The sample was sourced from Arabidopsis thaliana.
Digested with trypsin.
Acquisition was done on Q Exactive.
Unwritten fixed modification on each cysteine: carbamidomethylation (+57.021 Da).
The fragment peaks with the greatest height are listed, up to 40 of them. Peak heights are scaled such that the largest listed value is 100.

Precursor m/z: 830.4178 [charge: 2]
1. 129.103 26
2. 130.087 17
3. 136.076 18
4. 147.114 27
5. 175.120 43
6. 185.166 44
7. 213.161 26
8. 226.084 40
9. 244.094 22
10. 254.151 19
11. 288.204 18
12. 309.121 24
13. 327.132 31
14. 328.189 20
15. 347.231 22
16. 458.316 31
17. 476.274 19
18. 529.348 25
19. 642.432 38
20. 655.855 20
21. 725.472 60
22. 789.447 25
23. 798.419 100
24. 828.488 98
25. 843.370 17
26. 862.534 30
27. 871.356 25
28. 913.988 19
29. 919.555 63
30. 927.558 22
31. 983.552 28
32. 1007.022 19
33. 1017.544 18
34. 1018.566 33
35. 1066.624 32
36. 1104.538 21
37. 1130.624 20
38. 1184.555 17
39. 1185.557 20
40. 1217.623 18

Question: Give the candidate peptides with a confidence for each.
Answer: LGDDEFGHM(+15.99)LAGILR
Confidence: 0.99

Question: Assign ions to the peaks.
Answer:
ion	m/z
y1+	175.120
y2+	288.204
y4+	458.316
y5+	529.348
y6+	642.432
y7-CH4SO+	725.472
prec-CH4SO++	798.419
a8+	843.370
y8-CH4SO+	862.534
b8+	871.356
y9-CH4SO+	919.555
y9+	983.552
y10-CH4SO+	1066.624
y10+	1130.624